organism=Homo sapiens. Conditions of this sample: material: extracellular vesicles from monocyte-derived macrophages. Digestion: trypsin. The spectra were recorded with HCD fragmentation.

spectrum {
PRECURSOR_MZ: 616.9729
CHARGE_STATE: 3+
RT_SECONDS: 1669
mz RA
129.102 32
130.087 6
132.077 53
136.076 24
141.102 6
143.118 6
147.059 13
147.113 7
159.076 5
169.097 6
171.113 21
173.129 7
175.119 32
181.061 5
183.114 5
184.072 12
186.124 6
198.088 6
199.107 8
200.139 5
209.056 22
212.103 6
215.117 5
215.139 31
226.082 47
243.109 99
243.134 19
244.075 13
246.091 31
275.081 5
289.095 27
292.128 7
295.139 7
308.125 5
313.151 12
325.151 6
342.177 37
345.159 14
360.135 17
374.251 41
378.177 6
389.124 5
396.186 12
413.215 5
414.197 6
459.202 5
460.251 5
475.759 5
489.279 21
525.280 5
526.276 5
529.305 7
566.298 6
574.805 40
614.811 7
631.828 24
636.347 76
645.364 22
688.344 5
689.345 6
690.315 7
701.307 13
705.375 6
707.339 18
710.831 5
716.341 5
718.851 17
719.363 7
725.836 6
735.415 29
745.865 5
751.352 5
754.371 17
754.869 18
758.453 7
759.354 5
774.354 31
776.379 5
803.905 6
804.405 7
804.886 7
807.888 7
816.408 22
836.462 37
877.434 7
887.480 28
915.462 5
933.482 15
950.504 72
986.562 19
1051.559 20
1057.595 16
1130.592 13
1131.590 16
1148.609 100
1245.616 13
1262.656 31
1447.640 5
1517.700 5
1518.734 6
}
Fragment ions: 175.119 = y1 +R | 374.251 = y3 +AK | 489.279 = y4 +D | 636.347 = y5 +F | 735.415 = y6 +V | 836.462 = y7 +T | 950.504 = y8 +N | 475.759 = y8++ | 718.851 = y12++ | 754.371 = y13++ +A | 803.905 = y14++ +V | 243.109 = b2 +NQ | 342.177 = b3 +V | 413.215 = b4 +A | 933.482 = y8-NH3 | 226.082 = b2-NH3 | 325.151 = b3-NH3 | 396.186 = b4-NH3 | 215.117 = a2 | 754.869 = y13++ M+1 | 804.405 = y14++ M+1
Peptide matches:
1) NQVAM(+15.99)NPQNTVFDAKR (90%)
Chemical formula: C77H125N25O26S; Calculated mass: 1847.8948 Da; Precursor error: +1.1 ppm; Intensity explained: 37%; Bonds covered: 10 of 15; Observed mass: 1847.897 Da
Likely co-fragmented peptide: LENC(+57.02)NYAVELGKNQAK [z=3] - 147.113 = y1 | 243.134 = b2 | 460.251 = y4 | 645.364 = y6 | 758.453 = y7 | 986.562 = y9 | 1057.595 = y10